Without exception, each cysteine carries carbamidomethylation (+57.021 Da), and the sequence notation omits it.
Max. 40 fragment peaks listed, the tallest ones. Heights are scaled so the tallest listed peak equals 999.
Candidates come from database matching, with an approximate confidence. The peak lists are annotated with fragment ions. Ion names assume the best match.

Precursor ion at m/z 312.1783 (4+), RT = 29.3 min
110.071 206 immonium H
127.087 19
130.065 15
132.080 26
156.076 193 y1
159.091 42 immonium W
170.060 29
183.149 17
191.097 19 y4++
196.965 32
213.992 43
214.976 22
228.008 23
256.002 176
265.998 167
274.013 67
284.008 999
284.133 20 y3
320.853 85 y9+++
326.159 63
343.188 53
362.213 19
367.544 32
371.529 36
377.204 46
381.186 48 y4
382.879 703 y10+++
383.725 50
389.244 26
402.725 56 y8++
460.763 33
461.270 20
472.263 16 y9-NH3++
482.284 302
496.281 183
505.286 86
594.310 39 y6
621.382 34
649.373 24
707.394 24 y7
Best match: VWRPLGRPGAH
Confidence: 0.99
Also possible: none
Molecular formula: C57H88N20O12 | Mass error: -4.0 ppm | Explained intensity: 35% | Protein match: UNC5C-like protein (UNC5CL, Q8IV45) | Neutral mass: 1244.684 Da

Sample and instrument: Source organism: Homo sapiens. Fragmentation method: HCD.